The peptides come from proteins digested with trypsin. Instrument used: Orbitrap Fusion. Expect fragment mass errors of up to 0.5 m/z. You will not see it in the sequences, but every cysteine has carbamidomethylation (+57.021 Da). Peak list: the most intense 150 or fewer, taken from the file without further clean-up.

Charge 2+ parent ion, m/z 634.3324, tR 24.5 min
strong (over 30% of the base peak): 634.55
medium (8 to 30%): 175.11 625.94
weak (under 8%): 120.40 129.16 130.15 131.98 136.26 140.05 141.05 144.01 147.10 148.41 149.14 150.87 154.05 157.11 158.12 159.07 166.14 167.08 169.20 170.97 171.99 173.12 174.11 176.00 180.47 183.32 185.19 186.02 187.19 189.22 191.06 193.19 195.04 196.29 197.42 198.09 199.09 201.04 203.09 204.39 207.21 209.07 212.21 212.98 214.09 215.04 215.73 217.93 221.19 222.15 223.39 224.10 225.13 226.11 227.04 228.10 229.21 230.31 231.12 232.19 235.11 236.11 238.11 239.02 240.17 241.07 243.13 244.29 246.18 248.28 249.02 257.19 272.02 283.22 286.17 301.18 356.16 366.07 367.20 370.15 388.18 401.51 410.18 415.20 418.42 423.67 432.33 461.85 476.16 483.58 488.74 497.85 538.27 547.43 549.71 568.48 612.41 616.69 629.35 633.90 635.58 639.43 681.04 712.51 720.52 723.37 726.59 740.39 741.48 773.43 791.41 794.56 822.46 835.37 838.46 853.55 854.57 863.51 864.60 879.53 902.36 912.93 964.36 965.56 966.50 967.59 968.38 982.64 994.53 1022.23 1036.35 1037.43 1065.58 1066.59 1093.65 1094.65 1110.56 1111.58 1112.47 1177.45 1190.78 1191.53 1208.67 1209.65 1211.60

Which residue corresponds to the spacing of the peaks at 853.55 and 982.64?
The spacing of 129.09 matches glutamate (E), whose residue mass is 129.04.

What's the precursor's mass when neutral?
The value is 1266.650 Da, the product of (m/z − 1.00728) and 2.

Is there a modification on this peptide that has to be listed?
No reportable modification.

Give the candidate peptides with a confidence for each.
REELTPHMVR
Confidence: 0.99

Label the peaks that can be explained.
175.11 y_1 | 432.33 b_7++ | 612.41 b_5-NH3 | 1093.65 b_9 | 497.85 b_8++ | 629.35 b_5 | 157.11 y_1-H2O | 1065.58 a_9 | 415.20 b_3 | 639.43 y_5 | 1111.58 y_9 | 853.55 y_7 | 1094.65 b_9 isotope | 863.51 b_7 | 740.39 y_6 | 388.18 y_3-NH3 | 129.16 a_1 | 854.57 y_7 isotope | 994.53 b_8 | 286.17 b_2 | 982.64 y_8 | 257.19 y_2-NH3 | 966.50 a_8 | 1112.47 y_9 isotope | 864.60 b_7 isotope | 723.37 y_6-NH3 | 965.56 y_8-NH3 | 741.48 y_6 isotope

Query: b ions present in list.
b2, b3, b5, b7, b8 and b9.